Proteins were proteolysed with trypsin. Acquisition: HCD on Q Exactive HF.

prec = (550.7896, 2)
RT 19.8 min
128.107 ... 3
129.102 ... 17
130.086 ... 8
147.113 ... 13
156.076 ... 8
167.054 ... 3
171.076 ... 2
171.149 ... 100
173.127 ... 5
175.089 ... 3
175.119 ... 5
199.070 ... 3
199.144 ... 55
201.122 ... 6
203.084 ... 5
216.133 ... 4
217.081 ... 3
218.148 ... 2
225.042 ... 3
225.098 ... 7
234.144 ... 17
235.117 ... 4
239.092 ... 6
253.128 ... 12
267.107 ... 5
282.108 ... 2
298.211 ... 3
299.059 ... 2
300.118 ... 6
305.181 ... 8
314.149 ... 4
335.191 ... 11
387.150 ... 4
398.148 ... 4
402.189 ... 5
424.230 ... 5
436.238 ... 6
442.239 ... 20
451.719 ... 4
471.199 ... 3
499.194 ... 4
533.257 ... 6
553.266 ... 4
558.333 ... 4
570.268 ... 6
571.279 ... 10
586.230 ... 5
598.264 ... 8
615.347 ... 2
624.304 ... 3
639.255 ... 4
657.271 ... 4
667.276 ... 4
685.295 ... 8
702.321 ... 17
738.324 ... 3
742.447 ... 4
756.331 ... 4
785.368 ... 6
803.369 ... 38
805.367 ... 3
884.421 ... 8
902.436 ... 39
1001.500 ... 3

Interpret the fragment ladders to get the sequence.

Charge 2+ and m/z 550.7896 put the neutral mass of the precursor at 1099.565 Da.

y ions, from the C-terminus, starting at water plus a proton (19.018):
y1 147.113: +128.095 = K
y2 218.148: +71.035 = A
y3 305.181: +87.033 = S
y4 442.239: +137.058 = H
y5 571.279: +129.040 = E
y6 702.321: +131.042 = M
y7 803.369: +101.048 = T
y8 902.436: +99.067 = V
y9 1001.500: +99.064 = V
From the final y ion to the full peptide (MH+): 99.07 = V

The b ladder begins at 1.007 (a proton) and is read from the N-terminus:
b2 199.144: +198.137 = perhaps V + V
b3 298.211: +99.067 = V

Match = VVVTMEHSAK, mass (calc.) = 1099.570 Da.

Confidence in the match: 99%
Assigned peaks: 147.11 is y1 | 218.15 is y2 | 305.18 is y3 | 442.24 is y4 | 571.28 is y5 | 702.32 is y6 | 803.37 is y7 | 402.19 is y7++ | 902.44 is y8 | 451.72 is y8++ | 1001.50 is y9 | 199.14 is b2 | 298.21 is b3 | 129.10 is y1-H2O | 130.09 is y1-NH3 | 201.12 is y2-NH3 | 424.23 is y4-H2O | 553.27 is y5-H2O | 685.30 is y6-NH3 | 785.37 is y7-H2O | 884.42 is y8-H2O | 171.15 is a2 | 225.10 is HS internal | 267.11 is EH internal | 398.15 is MEH internal | 499.19 is TMEH internal